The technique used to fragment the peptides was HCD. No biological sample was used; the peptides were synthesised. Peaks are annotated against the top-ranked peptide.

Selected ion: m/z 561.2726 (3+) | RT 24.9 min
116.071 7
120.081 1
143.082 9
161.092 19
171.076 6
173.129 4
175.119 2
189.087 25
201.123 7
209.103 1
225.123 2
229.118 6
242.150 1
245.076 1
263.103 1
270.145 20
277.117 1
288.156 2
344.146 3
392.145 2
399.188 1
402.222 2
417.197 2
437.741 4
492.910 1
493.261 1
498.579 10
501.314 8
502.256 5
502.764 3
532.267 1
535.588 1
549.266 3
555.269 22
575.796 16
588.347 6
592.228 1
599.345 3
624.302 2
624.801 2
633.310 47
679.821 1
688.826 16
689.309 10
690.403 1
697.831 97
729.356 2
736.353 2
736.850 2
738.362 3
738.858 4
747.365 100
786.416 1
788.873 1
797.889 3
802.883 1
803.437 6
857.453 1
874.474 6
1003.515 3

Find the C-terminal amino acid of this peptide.
It is arginine (R).

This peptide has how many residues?
Number of residues: 15.

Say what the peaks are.
175.12 [y1] | 501.31 [y4] | 588.35 [y5] | 803.44 [y7] | 402.22 [y7^2] | 874.47 [y8] | 437.74 [y8^2] | 1003.52 [y9] | 575.80 [y10^2] | 633.31 [y11^2] | 697.83 [y12^2] | 747.37 [y13^2] | 498.58 [y13^3] | 797.89 [y14^2] | 189.09 [b2] | 288.16 [b3] | 417.20 [b4] | 786.42 [y7-NH3] | 857.45 [y8-NH3] | 493.26 [y9-H2O^2] | 624.30 [y11-H2O^2] | 624.80 [y11-NH3^2] | 688.83 [y12-H2O^2] | 738.36 [y13-H2O^2] | 738.86 [y13-NH3^2] | 171.08 [b2-H2O] | 270.15 [b3-H2O] | 399.19 [b4-H2O] | 161.09 [a2] | 555.27 [precursor-H2O^3] | 173.13 [int TV-CO] | 201.12 [int TV] | 229.12 [int VE] | 245.08 [int ED] | 263.10 [int DF] | 277.12 [int FE] | 344.15 [int VED] | 392.15 [int EDF] | 120.08 [imm F]

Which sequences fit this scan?
STVEDFEANTSPTKR
Reliability: 99%